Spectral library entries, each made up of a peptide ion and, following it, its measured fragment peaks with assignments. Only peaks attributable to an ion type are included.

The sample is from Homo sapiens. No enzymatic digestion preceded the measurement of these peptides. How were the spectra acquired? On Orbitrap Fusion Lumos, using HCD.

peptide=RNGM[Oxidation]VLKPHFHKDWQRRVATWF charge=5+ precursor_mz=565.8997
110.071	23	Imm-H
120.081	42	Imm-F
159.092	26	Imm-W
166.086	29	y1
235.119	18	int. PH
328.173	32	b3
411.210	13	b4-CH4SO
475.208	30	b4
510.279	14	b5-CH4SO
525.287	33	b9^2+
543.950	19	y12^3+
544.286	22	y12^3+ iso1
553.100	53	precursor-CH4SO^5+
553.300	100	precursor-CH4SO^5+ iso1
553.501	92	precursor-CH4SO^5+ iso2
553.701	53	precursor-CH4SO^5+ iso3
574.276	27	b5
592.974	19	y13^3+
623.364	15	b6-CH4SO
625.333	46	y9^2+
638.663	15	y14^3+
671.012	67	y15^3+
682.847	19	y10^2+
687.362	15	b6
713.711	23	y16^3+
746.894	50	y11^2+
815.423	36	y12^2+
815.926	43	y12^2+ iso1
888.958	27	y13^2+
957.488	14	y14^2+
1006.014	32	y15^2+
Posterior probability: 0.99

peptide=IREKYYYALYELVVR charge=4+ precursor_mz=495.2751
136.076	100	Imm-Y
175.119	21	y1
235.107	7	int. YA
257.161	8	y2-NH3
274.187	40	y2
293.113	7	int. YE
373.256	69	y3
486.340	59	y4
544.282	12	b8^2+
597.372	15	y5-H2O
600.824	22	b9^2+
615.382	30	y5
778.446	6	y6
853.460	6	b6
1016.524	6	b7
Posterior probability: 0.99

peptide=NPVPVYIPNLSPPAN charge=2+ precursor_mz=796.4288
136.076	17	Imm-Y
169.097	7	int. PA
169.134	7	int. PV-CO
195.113	4	int. PP
197.128	5	int. PV
212.103	13	b2
266.150	9	int. PPA
284.124	3	y3-NH3
294.144	6	b3-NH3
301.150	19	y3
311.171	13	b3
325.187	3	int. IPN
360.191	11	int. PVY
381.177	24	y4-NH3
398.203	100	y4
412.218	4	int. PNLS
473.275	9	int. PVYI
485.236	4	y5
507.291	3	b5
670.355	5	b6
766.416	4	b7-NH3
783.441	11	b7
809.417	5	y8
Posterior probability: 0.99

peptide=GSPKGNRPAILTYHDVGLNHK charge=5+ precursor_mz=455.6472
110.071	100	Imm-H
117.066	19	a2
129.102	69	y1-H2O
136.076	50	Imm-Y
145.061	18	b2
147.113	13	y1
226.155	20	int. PK
252.109	14	int. NH
253.093	19	int. HD
284.171	19	y2
381.188	15	y3-NH3
398.214	25	y3
424.230	30	b9-H2O^2+
433.236	17	b9^2+
451.727	13	y8-NH3^2+
460.241	41	y8^2+
480.772	32	b10-H2O^2+
489.778	18	b10^2+
536.613	14	b15^3+
541.771	12	y9^2+
568.320	33	y5
592.296	23	y10^2+
635.675	12	y17^3+
667.390	21	y6
678.374	14	b13^2+
782.416	32	y7
Posterior probability: 0.99

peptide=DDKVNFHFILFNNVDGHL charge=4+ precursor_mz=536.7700
110.071	33	Imm-H
120.081	100	Imm-F
195.088	10	int. GH
262.118	7	int. NF
269.161	20	y2
310.114	30	int. DGH
326.182	24	y3
423.199	8	y4-H2O
428.701	17	b7^2+
441.209	83	y4
502.235	42	b8^2+
540.278	17	y5
558.778	35	b9^2+
615.320	37	b10^2+
637.294	7	y6-NH3
654.321	10	y6
688.856	13	b11^2+
745.876	15	b12^2+
746.376	16	b12^2+ iso1
751.338	8	y7-NH3
794.384	7	b13-NH3^2+
802.897	8	b13^2+
856.394	11	b7
1003.463	8	b8
1116.548	9	b9
1229.630	7	b10
Posterior probability: 0.99